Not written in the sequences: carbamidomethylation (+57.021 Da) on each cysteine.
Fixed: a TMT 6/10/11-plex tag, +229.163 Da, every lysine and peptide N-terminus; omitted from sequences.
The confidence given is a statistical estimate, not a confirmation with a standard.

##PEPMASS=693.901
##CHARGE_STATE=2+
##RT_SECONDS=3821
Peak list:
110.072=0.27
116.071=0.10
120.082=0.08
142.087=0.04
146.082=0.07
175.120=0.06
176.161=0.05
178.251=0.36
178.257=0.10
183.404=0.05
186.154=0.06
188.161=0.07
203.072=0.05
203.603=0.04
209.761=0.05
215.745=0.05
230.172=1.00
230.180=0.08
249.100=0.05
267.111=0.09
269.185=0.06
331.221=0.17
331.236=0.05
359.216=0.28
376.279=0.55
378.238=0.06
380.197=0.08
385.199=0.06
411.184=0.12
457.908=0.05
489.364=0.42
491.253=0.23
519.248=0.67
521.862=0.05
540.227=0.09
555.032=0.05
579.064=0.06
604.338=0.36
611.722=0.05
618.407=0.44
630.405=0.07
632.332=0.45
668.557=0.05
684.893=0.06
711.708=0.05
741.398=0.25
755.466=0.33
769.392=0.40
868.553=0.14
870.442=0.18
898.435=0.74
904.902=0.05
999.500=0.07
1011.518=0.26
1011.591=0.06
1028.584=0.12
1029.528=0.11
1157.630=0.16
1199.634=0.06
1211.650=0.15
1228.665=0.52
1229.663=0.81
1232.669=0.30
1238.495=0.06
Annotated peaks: 110.07 imm(H), 230.17 intact tag, 249.10 int(HE-H2O), 267.11 int(HE), 331.22 a1, 359.22 b1, 376.28 y1, 378.24 y4++, 380.20 int(LHE), 385.20 b4++, 411.18 int(CLH), 489.36 y2, 491.25 a2, 519.25 b2, 540.23 int(CLHE), 604.34 a3, 618.41 y3, 632.33 b3, 684.89 precursor-H2O++, 741.40 a4, 755.47 y4, 769.39 b4, 868.55 y5, 870.44 a5, 898.44 b5, 1011.52 b6, 1028.58 y6
Call: ECLHELK (confidence 0.99)
Modified residues: only the fixed ones
Calculated monoisotopic mass: 1385.7743 Da
Explained intensity: 65%
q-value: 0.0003
Protein: Ketol-acid reductoisomerase (NADP(+)) (ilvC, B8FU98)
Protein positions: 227-233
Protein's organism: Desulfitobacterium hafniense
Precursor neutral mass: 1385.787 Da
Specificity: one end was not made by the enzyme

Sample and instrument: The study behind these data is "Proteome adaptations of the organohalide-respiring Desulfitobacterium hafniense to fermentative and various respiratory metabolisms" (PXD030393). Source organism: Desulfitobacterium hafniense DCB-2. The sample: strain: DCB-2; material: cells; extract: OFF-Gel peptide fraction; fraction: 05. Proteins were proteolysed with trypsin. For these measurements the instrument was Orbitrap Fusion Lumos and fragmentation was done by HCD.